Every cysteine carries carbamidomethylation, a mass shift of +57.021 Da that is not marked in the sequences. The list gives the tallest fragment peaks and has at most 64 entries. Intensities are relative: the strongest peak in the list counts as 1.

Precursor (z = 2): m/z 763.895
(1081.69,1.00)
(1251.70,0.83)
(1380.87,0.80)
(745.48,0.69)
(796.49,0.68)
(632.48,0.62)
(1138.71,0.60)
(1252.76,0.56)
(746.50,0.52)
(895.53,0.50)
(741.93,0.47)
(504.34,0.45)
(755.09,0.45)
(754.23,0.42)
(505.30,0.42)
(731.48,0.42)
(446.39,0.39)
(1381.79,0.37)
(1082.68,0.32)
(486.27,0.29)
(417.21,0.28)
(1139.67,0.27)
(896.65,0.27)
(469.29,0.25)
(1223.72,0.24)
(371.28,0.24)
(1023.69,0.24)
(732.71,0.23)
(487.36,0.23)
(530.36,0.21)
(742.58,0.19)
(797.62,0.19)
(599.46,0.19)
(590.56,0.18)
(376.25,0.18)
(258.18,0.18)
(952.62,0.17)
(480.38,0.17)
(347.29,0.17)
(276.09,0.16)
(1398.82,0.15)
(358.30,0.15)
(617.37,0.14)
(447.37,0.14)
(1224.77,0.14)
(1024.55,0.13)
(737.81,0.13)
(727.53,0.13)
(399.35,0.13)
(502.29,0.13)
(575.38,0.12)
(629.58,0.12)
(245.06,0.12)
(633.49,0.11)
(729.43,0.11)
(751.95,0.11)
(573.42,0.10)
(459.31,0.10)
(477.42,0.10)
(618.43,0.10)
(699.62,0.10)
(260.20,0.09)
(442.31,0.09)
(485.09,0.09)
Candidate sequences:
1. TFVRYEVGEGIEK (99%)
Modified residues: none; Molecular formula: C69H107N17O22; Calculated monoisotopic mass: 1525.7777 Da; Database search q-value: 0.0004; Specificity: one end was not made by the enzyme; Stretches of unproven order: T1-V3, Y5-E6
Interpreted peaks: 258.18 y2-H2O | 371.28 y3-H2O | 446.39 y4 | 447.37 y4 iso1 | 504.34 b4 | 575.38 y5 | 590.56 y10(2+) | 632.48 y6 | 633.49 y6 iso1 | 731.48 y7 | 755.09 prec-H2O(2+) | 796.49 b6 | 797.62 b6 iso1 | 895.53 b7 | 896.65 b7 iso1 | 952.62 b8 | 1023.69 y9 | 1024.55 y9 iso1 | 1081.69 b9 | 1082.68 b9 iso1 | 1138.71 b10 | 1139.67 b10 iso1 | 1223.72 a11 | 1251.70 b11 | 1252.76 b11 iso1 | 1380.87 b12 | 1381.79 b12 iso1

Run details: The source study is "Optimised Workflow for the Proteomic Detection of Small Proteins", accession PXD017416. The biological source of the sample is Bacillus subtilis subsp. subtilis str. 168. Experimental condition: strain: 168 trp+; material: cells (intracellular proteins); extract: Lys-C digest; method: LTQ Orbitrap Elite, CID. Ions fragmented via CID. MS2 resolution: low (0.5 m/z tolerance).